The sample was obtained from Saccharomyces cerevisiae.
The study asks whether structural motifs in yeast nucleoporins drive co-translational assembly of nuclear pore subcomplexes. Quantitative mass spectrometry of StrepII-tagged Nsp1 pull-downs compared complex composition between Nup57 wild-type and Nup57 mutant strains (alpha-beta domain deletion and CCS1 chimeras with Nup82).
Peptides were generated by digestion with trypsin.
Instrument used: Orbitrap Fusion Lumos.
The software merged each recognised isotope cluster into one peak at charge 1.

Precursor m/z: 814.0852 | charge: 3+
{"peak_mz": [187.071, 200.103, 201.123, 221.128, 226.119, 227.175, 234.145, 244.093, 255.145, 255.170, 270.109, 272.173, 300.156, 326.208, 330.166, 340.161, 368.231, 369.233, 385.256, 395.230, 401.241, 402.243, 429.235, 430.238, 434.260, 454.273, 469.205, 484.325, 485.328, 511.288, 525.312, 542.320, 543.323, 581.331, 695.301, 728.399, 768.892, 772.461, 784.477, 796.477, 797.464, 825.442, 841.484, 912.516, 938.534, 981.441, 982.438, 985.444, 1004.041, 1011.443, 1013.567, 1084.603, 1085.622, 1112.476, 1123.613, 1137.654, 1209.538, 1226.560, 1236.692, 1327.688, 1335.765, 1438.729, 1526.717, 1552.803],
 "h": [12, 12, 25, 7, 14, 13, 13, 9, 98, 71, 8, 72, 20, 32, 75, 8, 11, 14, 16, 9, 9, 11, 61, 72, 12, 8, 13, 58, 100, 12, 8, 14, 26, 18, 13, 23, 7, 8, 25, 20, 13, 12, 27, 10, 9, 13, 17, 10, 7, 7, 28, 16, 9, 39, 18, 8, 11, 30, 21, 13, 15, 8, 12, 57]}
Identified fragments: 234.145 y2, 434.260 y4, 581.331 y5, 728.399 y6, 841.484 y7, 912.516 y8, 1013.567 y9, 1084.603 y10, 1327.688 y12, 1552.803 y14, 255.170 b2, 326.208 b3, 511.288 b5, 1438.729 y13-NH3, 227.175 a2, 340.161 PQN internal, 469.205 PQNE internal
Possible peptides: {"[+27.9949]-LLAQGETFPQNEATALFFSISK": "fairly high, 85%"}
Modifications: formylation on the N-terminus; Chemical formula: C112H170N26O35; Error: +0.6 ppm; Bonds covered: 13 of 21; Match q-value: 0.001; Protein: Coatomer subunit gamma (SEC21, P32074); Residues: 51-72; Stretches of unproven order: L1-L2, Q4-G5, E6-F8, P9-Q10, N11-E12, S19-I20, S21-K22